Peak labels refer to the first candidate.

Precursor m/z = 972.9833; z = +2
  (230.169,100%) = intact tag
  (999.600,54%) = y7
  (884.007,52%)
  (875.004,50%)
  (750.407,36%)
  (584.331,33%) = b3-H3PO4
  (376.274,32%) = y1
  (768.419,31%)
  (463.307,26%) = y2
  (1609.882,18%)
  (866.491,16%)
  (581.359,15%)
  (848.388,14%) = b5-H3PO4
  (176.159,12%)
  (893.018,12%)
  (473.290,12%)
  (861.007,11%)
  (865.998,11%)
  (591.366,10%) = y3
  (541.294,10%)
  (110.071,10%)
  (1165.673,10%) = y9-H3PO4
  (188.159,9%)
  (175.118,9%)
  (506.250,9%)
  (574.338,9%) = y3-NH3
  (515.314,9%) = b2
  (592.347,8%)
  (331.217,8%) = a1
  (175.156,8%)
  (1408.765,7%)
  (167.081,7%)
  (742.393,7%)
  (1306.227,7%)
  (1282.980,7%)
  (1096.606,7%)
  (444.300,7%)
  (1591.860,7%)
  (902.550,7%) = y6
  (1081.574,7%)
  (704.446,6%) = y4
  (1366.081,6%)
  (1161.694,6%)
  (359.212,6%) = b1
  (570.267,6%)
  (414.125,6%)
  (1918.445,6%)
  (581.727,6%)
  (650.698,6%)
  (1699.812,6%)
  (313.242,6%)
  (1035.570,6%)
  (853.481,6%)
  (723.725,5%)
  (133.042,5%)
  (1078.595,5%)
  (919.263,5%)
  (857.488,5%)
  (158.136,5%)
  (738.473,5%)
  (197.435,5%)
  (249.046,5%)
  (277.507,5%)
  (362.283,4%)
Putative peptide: [TMT6plex]-ERS[Phospho]PS[Phospho]PPTIQSK[TMT6plex] - 99%
PTMs: a TMT 6/10/11-plex tag on the N-terminus, phosphorylation on S3, phosphorylation on S5 and a TMT 6/10/11-plex tag on K12 | Chemical formula: C72[13C]8H137N19[15N]2O30P2 | Calculated monoisotopic mass: 1943.9525 Da | Matched intensity: 38% | Bonds covered: 8 of 11 | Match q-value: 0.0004 | Protein match: Genetic suppressor element 1 (GSE1, Q14687) | Position in protein: 824-835 | Protein's organism: Homo sapiens

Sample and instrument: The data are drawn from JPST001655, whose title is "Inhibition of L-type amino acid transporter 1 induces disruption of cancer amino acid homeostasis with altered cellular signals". Origin (species): Homo sapiens. Experimental condition: material: biliary tract cancer cells; strain: KKU-055; time: 30 min; extract: Fe(III)-IMAC phosphopeptide enrichment. The digesting enzyme was trypsin. Instrument of acquisition: Q Exactive.